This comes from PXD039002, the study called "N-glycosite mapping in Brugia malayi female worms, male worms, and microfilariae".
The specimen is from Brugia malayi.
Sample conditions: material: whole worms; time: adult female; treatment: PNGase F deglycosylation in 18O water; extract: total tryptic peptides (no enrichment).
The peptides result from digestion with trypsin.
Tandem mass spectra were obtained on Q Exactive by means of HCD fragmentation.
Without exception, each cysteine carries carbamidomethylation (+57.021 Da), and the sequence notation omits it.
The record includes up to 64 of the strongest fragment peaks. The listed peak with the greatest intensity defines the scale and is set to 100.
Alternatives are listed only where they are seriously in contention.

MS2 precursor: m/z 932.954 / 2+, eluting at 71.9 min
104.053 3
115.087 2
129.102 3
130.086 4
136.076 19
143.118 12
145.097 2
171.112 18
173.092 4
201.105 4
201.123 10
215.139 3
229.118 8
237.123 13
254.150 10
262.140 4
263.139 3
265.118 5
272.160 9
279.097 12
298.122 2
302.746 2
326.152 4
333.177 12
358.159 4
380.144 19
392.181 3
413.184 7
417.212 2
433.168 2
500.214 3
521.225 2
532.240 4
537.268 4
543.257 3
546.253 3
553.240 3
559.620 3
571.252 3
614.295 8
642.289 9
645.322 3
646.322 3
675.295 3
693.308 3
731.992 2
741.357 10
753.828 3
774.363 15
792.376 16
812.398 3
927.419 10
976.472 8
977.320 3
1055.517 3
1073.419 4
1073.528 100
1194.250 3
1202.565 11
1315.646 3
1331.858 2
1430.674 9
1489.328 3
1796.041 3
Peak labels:
  262.140 y2
  333.177 y3
  976.472 y10
  1073.528 y11
  537.268 y11 2+
  1202.565 y12
  1315.646 y13
  1430.674 y14
  171.112 b2
  272.160 b3
  792.376 b7
  129.102 y1-H2O
  130.086 y1-NH3
  1055.517 y11-H2O
  254.150 b3-H2O
  417.212 b4-H2O
  532.240 b5-H2O
  645.322 b6-H2O
  774.363 b7-H2O
  143.118 a2
  145.097 internal AT-CO
  173.092 internal AT
  201.123 internal DL-CO
  229.118 internal DL
  237.123 internal TY-CO
  265.118 internal TY
  279.097 internal YD
  326.152 internal PPM
  358.159 internal DLE
  380.144 internal TYD
  392.181 internal YDL
  413.184 internal PPMS
  500.214 internal PPMSS
  521.225 internal YDLE
  571.252 internal PPMSSA
  104.053 immonium M
  136.076 immonium Y
Proposed sequence: VATYDLEPPMSSAAVADK
Match probability: 99%
Modified residues: none | Calculated monoisotopic mass: 1863.8924 Da | Explained intensity: 78% | Bond coverage: 9 of 17 | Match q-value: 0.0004 | Residues the ladder does not order: V1-A2, P9-V15, D17-K18